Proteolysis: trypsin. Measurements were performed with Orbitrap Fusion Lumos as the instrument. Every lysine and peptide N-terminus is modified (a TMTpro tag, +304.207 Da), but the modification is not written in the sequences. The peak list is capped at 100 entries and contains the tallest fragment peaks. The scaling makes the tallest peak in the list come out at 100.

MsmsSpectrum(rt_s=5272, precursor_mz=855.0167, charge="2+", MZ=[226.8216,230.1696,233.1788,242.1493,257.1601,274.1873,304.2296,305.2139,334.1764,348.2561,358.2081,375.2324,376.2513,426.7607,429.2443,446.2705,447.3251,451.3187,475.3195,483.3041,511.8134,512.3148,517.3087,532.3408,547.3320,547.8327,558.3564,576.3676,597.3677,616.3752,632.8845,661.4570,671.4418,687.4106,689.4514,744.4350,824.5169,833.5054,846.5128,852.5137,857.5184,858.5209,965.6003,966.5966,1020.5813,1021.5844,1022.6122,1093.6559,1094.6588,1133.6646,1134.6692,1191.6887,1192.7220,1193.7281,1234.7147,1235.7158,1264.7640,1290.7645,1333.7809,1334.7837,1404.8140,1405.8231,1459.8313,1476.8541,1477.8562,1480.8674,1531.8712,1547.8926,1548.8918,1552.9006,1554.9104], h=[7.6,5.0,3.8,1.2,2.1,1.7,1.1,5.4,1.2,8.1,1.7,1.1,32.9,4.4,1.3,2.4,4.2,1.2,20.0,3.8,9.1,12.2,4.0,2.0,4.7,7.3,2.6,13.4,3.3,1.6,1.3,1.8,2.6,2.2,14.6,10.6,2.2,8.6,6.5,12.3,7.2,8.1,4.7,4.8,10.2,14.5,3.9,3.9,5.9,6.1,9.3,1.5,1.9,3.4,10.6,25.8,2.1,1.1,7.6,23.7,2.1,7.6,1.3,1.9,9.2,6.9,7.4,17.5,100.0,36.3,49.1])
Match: AVTLYLGAVAATVR, 99%
Chemical formula: C72[13C]7H134N18[15N]2O21 | Calculated mass: 1708.0208 Da | Error: -1.1 ppm | Matched intensity: 34%
Fragment ions: b1 at 376.25 | b2 at 475.32 | b4 at 689.45 | b3 at 576.37 | b5 at 852.51 | y8 at 744.44 | y12 at 1234.71 | y10 at 1020.58 | a1 at 348.26 | y13 at 1333.78 | y9 at 857.52 | y11 at 1133.66 | intact tag at 305.21 | b6+i at 966.60 | b6 at 965.60 | a2 at 447.33 | y5 at 517.31 | b7 at 1022.61 | b8 at 1093.66 | b3-H2O at 558.36 | b4-H2O at 671.44 | y4 at 446.27 | y7 at 687.41 | a5 at 824.52 | y2-NH3 at 257.16 | b9 at 1192.72 | a4 at 661.46 | y2 at 274.19 | y3-NH3 at 358.21 | y6 at 616.38 | y4-NH3 at 429.24 | internal-YLG at 334.18 | internal-LGA at 242.15 | y3 at 375.23